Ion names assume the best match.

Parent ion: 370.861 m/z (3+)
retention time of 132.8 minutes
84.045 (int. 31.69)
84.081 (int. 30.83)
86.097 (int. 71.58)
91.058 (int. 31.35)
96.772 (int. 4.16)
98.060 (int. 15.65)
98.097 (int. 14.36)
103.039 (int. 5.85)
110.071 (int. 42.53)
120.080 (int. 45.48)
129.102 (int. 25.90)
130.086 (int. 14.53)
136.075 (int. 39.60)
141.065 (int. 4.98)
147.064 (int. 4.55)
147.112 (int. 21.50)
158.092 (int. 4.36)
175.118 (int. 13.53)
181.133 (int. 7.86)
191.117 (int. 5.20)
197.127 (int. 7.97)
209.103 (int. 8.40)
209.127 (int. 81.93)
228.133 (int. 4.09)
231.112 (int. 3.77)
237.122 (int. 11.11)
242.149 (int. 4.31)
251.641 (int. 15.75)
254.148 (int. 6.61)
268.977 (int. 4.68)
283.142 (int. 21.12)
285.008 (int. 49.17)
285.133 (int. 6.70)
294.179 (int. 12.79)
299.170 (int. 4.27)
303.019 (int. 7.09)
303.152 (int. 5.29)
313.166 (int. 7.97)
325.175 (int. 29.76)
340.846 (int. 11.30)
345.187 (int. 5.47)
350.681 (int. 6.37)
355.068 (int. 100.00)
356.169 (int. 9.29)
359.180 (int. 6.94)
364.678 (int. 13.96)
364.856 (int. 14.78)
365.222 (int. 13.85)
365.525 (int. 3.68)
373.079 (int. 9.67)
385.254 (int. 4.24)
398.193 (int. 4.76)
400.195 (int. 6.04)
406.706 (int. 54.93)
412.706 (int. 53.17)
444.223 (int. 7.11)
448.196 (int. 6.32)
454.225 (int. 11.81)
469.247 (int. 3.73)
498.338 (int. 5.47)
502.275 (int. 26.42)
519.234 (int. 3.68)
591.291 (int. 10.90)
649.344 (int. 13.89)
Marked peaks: 86.097 is immonium L/I, 406.706 is y6++, 120.080 is immonium F, 110.071 is immonium H, 136.075 is immonium Y, 84.045 is immonium Q-NH3, 84.081 is immonium K-NH3, 325.175 is y5++, 502.275 is y4, 129.102 is y1-H2O, 147.112 is y1, 251.641 is y4++, 364.856 is p-H2O+++, 130.086 is y1-NH3, 364.678 is b5-H2O++, 649.344 is y5, 294.179 is y2, 591.291 is b4-H2O, 356.169 is FHA internal, 209.103 is HA internal, 444.223 is b3-H2O, 285.133 is FH internal, 448.196 is YFH internal, 400.195 is b6-H2O++, 398.193 is y6-NH3++, 158.092 is a1, 299.170 is b2, 519.234 is YFHA internal
Sequence: [Carbamidomethyl]-QIYFHAFK (70%)
Neutral mass: 1109.561 Da

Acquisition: Sample conditions: organism: Synechococcus; treatment: cyanophage infection. The proteins underwent trypsin digestion. Instrument and fragmentation method: Q Exactive, HCD.